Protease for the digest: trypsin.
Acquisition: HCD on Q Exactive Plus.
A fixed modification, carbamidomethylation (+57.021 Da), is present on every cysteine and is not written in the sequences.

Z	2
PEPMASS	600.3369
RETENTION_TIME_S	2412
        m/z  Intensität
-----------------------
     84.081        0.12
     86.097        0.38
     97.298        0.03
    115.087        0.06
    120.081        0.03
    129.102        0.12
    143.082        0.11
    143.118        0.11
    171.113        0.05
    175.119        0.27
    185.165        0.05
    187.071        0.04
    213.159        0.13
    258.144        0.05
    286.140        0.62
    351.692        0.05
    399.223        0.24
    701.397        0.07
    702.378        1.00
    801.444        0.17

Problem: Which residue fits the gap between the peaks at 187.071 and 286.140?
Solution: The gap is 99.069, which matches valine (V), residue mass 99.068.

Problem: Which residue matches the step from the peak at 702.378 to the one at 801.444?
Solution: It works out to 99.066, which fits valine (V) (residue mass 99.068).

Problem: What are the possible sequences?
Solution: ADVLVPTITDR
How sure: 99%

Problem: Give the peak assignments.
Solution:
175.119,y1 +R
702.378,y6
351.692,y6++
801.444,y7 +V
187.071,b2 +AD
286.140,b3 +V
399.223,b4 +L
258.144,a3
185.165,int(VL-CO)
213.159,int(VL)
86.097,immonium L/I